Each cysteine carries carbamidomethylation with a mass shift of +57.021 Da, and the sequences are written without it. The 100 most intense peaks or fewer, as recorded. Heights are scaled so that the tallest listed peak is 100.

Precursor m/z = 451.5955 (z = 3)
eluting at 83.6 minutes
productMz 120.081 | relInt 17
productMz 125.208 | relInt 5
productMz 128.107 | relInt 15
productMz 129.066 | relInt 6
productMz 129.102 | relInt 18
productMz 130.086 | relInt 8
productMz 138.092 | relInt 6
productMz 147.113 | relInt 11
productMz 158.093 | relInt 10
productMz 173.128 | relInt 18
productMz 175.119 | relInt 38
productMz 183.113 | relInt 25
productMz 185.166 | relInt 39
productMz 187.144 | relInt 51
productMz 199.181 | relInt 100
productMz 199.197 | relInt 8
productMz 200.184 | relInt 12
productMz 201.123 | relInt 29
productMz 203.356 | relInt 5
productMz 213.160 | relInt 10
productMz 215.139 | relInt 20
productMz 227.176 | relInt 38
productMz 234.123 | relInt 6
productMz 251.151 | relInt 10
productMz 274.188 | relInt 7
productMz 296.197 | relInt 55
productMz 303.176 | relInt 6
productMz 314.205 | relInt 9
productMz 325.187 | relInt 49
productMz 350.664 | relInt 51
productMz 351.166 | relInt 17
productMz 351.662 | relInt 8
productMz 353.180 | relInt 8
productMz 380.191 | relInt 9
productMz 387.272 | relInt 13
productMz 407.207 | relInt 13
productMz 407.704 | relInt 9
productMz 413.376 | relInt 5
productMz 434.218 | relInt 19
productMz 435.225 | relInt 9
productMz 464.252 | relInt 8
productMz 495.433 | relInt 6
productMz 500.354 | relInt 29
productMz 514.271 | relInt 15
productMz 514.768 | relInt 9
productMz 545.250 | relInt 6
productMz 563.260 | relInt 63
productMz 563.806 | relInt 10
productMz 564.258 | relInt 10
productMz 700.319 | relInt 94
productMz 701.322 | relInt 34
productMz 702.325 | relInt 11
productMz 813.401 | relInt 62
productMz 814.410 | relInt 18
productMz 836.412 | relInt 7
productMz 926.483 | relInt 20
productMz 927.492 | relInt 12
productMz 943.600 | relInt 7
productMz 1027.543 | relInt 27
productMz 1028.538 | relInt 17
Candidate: ILVTLLHEMQR (0.99)
Calculated mass: 1351.7646 Da
Share of listed intensity explained: 80%
Measured neutral mass: 1351.765 Da
Order not shown by the fragments: none
Peak annotations:
  158.093 y1-NH3
  173.128 int VT-CO
  175.119 y1
  183.113 int VT-H2O
  185.166 int LV-CO
  187.144 int TL-CO
  199.181 a2
  200.184 a2 iso1
  201.123 int VT
  213.160 int LV
  215.139 int TL
  227.176 b2
  251.151 int LH
  296.197 int LVT-H2O
  303.176 y2
  314.205 int LVT
  350.664 y5++
  351.166 y5++ iso1
  380.191 int LHE
  407.207 y6++
  407.704 y6++ iso1
  434.218 y3
  435.225 y3 iso1
  514.271 y8++
  514.768 y8++ iso1
  545.250 y4-H2O
  563.260 y4
  563.806 y9++
  564.258 y4 iso1
  700.319 y5
  701.322 y5 iso1
  702.325 y5 iso2
  813.401 y6
  814.410 y6 iso1
  926.483 y7
  927.492 y7 iso1
  1027.543 y8
  1028.538 y8 iso1

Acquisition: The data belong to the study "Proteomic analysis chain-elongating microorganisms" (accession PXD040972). Experimental condition: organism: Clostridium kluyveri-dominated enrichment culture; material: cell pellet; medium: mineral medium. Proteolysis was carried out with trypsin. These are HCD spectra acquired on Q Exactive.